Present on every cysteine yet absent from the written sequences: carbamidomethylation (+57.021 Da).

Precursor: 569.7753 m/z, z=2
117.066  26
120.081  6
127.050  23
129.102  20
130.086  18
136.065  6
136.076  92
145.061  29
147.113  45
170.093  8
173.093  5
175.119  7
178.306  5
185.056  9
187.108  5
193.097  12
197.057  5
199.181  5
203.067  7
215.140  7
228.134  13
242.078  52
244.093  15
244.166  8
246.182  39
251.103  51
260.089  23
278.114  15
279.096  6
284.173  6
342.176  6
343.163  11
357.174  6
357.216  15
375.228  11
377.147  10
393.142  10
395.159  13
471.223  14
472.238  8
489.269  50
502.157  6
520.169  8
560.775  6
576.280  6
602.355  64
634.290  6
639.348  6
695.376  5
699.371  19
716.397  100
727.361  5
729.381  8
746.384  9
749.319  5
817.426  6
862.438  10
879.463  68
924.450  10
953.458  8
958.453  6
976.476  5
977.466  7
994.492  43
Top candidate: GSDYNLNEVK [99%]
PTMs: none; Molecular formula: C48H75N13O19; Calculated monoisotopic mass: 1137.5302 Da; Mass error: +5.1 ppm; Matched intensity: 82%; Bond coverage: 8 of 9; Order not fixed by the main ion series: G1-S2
Annotated peaks:
147.113,y1
246.182,y2
375.228,y3
489.269,y4
602.355,y5
716.397,y6
879.463,y7
994.492,y8
145.061,b2
260.089,b3
129.102,y1-H2O
130.086,y1-NH3
357.216,y3-H2O
472.238,y4-NH3
699.371,y6-NH3
862.438,y7-NH3
976.476,y8-H2O
977.466,y8-NH3
127.050,b2-H2O
242.078,b3-H2O
520.169,b5-NH3
117.066,a2
560.775,precursor-H2O++
185.056,int(SD-H2O)
203.067,int(SD)
228.134,int(NL)
244.093,int(NE)
251.103,int(DY-CO)
278.114,int(YN)
279.096,int(DY)
343.163,int(NEV)
393.142,int(DYN)
471.223,int(NLNE)
136.076,imm(Y)

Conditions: Sample details: organism: Diploria labyrinthiformis; material: coral nubbin (tissue with skeleton). The peptides result from digestion with trypsin. The mass spectrometer was Orbitrap Fusion Lumos.